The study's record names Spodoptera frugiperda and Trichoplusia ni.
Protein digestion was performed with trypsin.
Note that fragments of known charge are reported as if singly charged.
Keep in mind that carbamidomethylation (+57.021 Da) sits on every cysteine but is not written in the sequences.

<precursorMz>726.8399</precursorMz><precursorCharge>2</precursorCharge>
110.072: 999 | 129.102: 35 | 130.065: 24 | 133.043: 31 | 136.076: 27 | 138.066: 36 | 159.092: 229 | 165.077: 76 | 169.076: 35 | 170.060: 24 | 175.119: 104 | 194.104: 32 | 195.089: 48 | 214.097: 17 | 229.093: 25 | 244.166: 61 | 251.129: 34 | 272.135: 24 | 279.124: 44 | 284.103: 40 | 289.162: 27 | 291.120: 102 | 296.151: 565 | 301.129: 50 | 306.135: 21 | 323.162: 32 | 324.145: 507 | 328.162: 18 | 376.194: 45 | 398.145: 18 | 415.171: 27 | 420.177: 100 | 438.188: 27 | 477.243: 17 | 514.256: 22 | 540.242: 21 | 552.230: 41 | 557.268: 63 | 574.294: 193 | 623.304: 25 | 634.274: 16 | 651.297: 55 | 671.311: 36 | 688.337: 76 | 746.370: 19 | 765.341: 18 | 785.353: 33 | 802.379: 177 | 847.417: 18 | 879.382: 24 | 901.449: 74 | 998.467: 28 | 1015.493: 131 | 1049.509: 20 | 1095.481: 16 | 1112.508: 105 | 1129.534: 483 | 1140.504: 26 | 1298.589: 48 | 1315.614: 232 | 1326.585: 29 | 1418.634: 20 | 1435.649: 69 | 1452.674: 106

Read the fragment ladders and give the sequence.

Neutral precursor mass: 1451.665 Da, from m/z 726.8399 at charge 2+.

From a start of water plus a proton (19.018), the y ions read from the C-terminal end:
y1 175.119: +156.101 = R
y2 289.162: +114.043 = N
y3 376.194: +87.032 = S
y4 477.243: +101.049 = T
y5 574.294: +97.051 = P
y6 688.337: +114.043 = N
y7 802.379: +114.042 = N
y8 901.449: +99.070 = V
y9 1015.493: +114.044 = N
y10 1129.534: +114.041 = N
y11 1315.614: +186.080 = W
How far from the last y ion to MH+? 137.06 = H

b ions: N-terminus first, starting mass one proton (1.007):
b2 324.145: +323.138 = a mass that would fit H + W
b3 438.188: +114.043 = N
b4 552.230: +114.042 = N
b5 651.297: +99.067 = V
b6 765.341: +114.044 = N
b7 879.382: +114.041 = N

With a calculated mass of 1451.665 Da, HWNNVNNPTSNR is the matched peptide.

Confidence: 99%
Peak labels: 110.072 -> H immonium | 296.151 -> a2 | 324.145 -> b2 | 1129.534 -> y10 | 1315.614 -> y11 | 159.092 -> W immonium | 574.294 -> y5 | 802.379 -> y7 | 1015.493 -> y9 | 1452.674 -> p | 1112.508 -> y10-NH3 | 175.119 -> y1 | 420.177 -> b3-H2O | 688.337 -> y6 | 901.449 -> y8 | 557.268 -> y5-NH3 | 651.297 -> b5 | 301.129 -> internal-WN | 1298.589 -> y11-NH3 | 376.194 -> y3 | 552.230 -> b4 | 671.311 -> y6-NH3 | 785.353 -> y7-NH3 | 998.467 -> y9-NH3 | 289.162 -> y2 | 415.171 -> internal-WNN | 438.188 -> b3 | 623.304 -> a5 | 229.093 -> internal-NN | 272.135 -> y2-NH3 | 879.382 -> b7 | 306.135 -> b2-H2O | 328.162 -> internal-NNV | 765.341 -> b6 | 477.243 -> y4 | 634.274 -> b5-NH3